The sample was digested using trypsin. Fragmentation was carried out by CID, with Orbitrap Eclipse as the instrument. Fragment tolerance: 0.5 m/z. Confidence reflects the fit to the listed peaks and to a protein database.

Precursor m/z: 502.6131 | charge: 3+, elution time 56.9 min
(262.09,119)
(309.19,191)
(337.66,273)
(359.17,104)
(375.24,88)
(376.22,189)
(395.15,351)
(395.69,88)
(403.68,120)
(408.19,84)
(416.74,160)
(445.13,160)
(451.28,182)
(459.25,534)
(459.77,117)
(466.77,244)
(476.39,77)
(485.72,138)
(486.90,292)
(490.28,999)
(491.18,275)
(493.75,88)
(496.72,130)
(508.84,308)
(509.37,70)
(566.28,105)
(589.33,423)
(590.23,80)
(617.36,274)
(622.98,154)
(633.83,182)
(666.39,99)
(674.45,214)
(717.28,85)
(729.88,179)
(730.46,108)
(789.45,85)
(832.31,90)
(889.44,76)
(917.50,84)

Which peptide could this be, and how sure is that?
[+304.2071]-AQLGDQVDLSR (high, 99%)

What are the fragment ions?
  262.09 y2
  359.17 y6++
  375.24 y3
  376.22 b1
  395.15 b5++
  416.74 y7++
  445.13 y8++
  459.25 b6++
  476.39 a2
  490.28 y4
  491.18 y4 isotope
  496.72 precursor-H2O+++
  508.84 b7++
  566.28 b8++ or y10++
  589.33 y5
  590.23 y5 isotope
  617.36 b3
  622.98 b9++
  666.39 b10++
  674.45 b4
  717.28 y6
  789.45 b5
  832.31 y7
  889.44 y8
  917.50 b6

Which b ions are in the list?
b1, b3, b4, b5, b6, b7, b9 and b10.

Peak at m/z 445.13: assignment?
The peak at m/z 445.13 comes from y8++, that is, the last 8 residues (GDQVDLSR), charge 2+.

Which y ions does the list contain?
y2, y3, y4, y5, y6, y7 and y8.

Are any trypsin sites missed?
Missed sites: 0.